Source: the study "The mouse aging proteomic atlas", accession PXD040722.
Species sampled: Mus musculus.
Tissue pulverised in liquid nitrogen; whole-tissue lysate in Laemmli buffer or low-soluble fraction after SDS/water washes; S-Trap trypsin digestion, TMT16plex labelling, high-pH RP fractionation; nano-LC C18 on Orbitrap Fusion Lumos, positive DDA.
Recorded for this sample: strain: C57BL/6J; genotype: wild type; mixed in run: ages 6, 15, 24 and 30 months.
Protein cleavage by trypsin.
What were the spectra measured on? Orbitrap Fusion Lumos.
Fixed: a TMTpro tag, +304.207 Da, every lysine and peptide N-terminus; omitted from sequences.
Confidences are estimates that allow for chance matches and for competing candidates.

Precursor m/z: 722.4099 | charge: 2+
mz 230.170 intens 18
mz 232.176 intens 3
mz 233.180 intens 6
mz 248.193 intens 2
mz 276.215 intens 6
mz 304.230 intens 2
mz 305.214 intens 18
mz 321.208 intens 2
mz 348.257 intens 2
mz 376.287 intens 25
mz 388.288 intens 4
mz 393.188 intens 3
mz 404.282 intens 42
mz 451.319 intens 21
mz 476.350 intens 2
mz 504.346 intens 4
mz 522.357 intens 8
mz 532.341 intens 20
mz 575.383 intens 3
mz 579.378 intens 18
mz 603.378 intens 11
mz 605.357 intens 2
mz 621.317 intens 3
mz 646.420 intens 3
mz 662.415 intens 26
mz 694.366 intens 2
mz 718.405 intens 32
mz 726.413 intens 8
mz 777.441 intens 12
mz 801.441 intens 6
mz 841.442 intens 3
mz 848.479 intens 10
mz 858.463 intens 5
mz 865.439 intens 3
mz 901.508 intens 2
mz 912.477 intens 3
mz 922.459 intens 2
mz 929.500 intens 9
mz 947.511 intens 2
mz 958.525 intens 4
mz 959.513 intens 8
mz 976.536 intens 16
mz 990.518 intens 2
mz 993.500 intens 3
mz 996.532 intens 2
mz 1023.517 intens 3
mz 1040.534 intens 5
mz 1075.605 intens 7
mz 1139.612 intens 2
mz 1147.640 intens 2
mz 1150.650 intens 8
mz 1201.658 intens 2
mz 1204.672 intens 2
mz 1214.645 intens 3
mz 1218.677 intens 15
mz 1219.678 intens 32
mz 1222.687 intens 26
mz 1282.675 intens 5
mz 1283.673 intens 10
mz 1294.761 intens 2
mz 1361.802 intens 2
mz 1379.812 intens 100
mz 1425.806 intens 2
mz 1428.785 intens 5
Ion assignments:
* 451.319 = y1
* 522.357 = y2
* 579.378 = y3
* 726.413 = y4
* 841.442 = y5
* 912.477 = y6
* 1040.534 = y7
* 404.282 = b1
* 532.341 = b2
* 603.378 = b3
* 718.405 = b4
* 865.439 = b5
* 922.459 = b6
* 993.500 = b7
* 662.415 = y4-CH4SO
* 777.441 = y5-CH4SO
* 848.479 = y6-CH4SO
* 976.536 = y7-CH4SO
* 1023.517 = y7-NH3
* 801.441 = b5-CH4SO
* 858.463 = b6-CH4SO
* 929.500 = b7-CH4SO
* 376.287 = a1
* 504.346 = a2
* 575.383 = a3
* 305.214 = tag ion
Proposed peptide: VQAN[Deamidated]M[Oxidation]GAK
How sure: firm, 99%
Mods: deamidation on N4 and oxidation on M5
Formula: C49[13C]14H108N12[15N]4O19S
Theoretical neutral mass: 1442.8048 Da
Error: +0.3 ppm
Cleavages seen: 7 of 7
Source protein: Methylmalonate-semialdehyde/malonate-semialdehyde dehydrogenase [acylating], mitochondrial (Aldh6a1, Q9EQ20)
Measured neutral mass: 1442.805 Da